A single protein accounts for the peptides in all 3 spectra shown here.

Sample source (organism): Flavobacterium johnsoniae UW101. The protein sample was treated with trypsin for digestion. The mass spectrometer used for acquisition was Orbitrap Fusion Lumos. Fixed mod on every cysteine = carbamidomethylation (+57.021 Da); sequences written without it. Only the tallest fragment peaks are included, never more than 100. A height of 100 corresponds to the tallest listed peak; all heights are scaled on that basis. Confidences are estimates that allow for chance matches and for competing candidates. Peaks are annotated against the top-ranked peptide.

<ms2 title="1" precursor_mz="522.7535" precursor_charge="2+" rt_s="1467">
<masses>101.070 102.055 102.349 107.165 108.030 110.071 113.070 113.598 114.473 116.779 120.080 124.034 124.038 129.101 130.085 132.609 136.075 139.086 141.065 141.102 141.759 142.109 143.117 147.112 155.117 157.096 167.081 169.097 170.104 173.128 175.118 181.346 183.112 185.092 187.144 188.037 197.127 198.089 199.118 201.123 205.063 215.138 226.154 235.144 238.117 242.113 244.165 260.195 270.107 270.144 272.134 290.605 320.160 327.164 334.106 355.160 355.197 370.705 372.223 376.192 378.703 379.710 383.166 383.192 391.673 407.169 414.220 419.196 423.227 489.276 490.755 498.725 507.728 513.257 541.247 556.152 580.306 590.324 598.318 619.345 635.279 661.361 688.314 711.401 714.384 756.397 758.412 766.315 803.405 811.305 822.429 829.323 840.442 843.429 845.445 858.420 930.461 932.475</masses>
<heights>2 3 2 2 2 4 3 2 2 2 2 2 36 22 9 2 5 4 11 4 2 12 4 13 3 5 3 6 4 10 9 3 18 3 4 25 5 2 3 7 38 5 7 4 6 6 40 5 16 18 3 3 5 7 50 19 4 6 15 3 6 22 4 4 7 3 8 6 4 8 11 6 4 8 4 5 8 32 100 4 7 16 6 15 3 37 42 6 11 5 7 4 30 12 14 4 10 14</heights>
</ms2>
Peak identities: [(147.112, "y1 +K"), (244.165, "y2 +P"), (372.223, "y4 +GA"), (598.318, "y6 +PE"), (711.401, "y7 +I"), (840.442, "y8 +E"), (205.063, "b2 +GM(+15.99)"), (334.106, "b3 +E"), (129.101, "y1-H2O"), (130.085, "y1-NH3"), (226.154, "y2-H2O"), (355.197, "y4-NH3"), (580.306, "y6-H2O"), (822.429, "y8-H2O"), (141.065, "b2-CH4SO"), (270.107, "b3-CH4SO"), (383.192, "b4-CH4SO"), (490.755, "p-CH4SO^2+"), (355.160, "internal PEGA"), (102.055, "immonium E")]
Best match: GM(+15.99)EIPEGAPK, probability 0.99
Looks chimeric with: LSSPATLNSR [z=2] - y1 175.118, b2 201.123, y3 376.192, y4 489.276, y5 590.324, y6 661.361, y7 758.412, y8 845.445, y9 932.475

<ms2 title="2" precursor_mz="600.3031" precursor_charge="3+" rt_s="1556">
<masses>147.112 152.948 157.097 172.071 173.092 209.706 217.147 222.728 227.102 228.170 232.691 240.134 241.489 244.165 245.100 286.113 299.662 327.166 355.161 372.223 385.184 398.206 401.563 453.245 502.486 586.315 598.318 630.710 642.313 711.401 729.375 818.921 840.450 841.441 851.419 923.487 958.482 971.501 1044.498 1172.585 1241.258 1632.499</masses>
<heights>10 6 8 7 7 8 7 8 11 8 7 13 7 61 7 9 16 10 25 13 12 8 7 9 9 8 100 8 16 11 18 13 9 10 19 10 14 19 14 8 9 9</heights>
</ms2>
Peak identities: [(147.112, "y1 +K"), (244.165, "y2 +P"), (372.223, "y4 +GA"), (598.318, "y6 +PE"), (299.662, "y6^2+"), (711.401, "y7 +I"), (840.450, "y8 +E"), (1044.498, "y10 +GM(+15.99)"), (1172.585, "y11 +K"), (157.097, "b2 +VG"), (385.184, "b4 +NN"), (923.487, "y9-CH4SO"), (642.313, "y12-H2O^2+"), (398.206, "b8-NH3^2+"), (172.071, "internal GN"), (227.102, "internal PE"), (286.113, "internal GNN"), (355.161, "internal PEGA")]
Best match: VGNNIEKGM(+15.99)EIPEGAPK, probability 0.99

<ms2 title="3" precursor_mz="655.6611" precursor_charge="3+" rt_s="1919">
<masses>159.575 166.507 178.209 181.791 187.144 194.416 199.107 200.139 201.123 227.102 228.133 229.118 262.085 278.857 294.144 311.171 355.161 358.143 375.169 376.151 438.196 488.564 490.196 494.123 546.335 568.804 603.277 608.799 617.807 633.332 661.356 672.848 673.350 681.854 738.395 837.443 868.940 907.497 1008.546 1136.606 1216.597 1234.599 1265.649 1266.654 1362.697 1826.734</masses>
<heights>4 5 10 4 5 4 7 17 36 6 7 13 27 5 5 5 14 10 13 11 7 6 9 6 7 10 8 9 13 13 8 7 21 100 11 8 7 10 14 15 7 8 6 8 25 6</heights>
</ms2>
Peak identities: [(546.335, "y4"), (661.356, "y5 +D"), (907.497, "y7 +FV"), (1008.546, "y8 +T"), (1136.606, "y10 +GA"), (568.804, "y10^2+"), (1265.649, "y11 +E"), (633.332, "y11^2+"), (1362.697, "y12 +P"), (681.854, "y12^2+"), (738.395, "y13^2+ +I"), (868.940, "y15^2+ +M(+15.99)N"), (229.118, "b2 +DL"), (376.151, "b3 +M(+15.99)"), (490.196, "b4 +N"), (603.277, "b5 +I"), (672.848, "y12-H2O^2+"), (358.143, "b3-H2O"), (201.123, "a2"), (199.107, "internal PE-CO"), (200.139, "internal NI-CO"), (227.102, "internal PE"), (228.133, "internal NI"), (262.085, "internal M(+15.99)N"), (355.161, "internal PEGA"), (375.169, "internal LM(+15.99)N"), (1266.654, "y11 isotope")]
Best match: DLM(+15.99)NIPEGATFVDRKDK, probability 0.99

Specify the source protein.
DoxX family protein (Fjoh_3499, A5FE57).

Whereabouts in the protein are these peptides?
VGNNIEKGMEIPEGAPK (183-199), GMEIPEGAPK (190-199), DLMNIPEGATFVDRKDK (221-237).

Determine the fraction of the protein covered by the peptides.
34/373 residues (9%).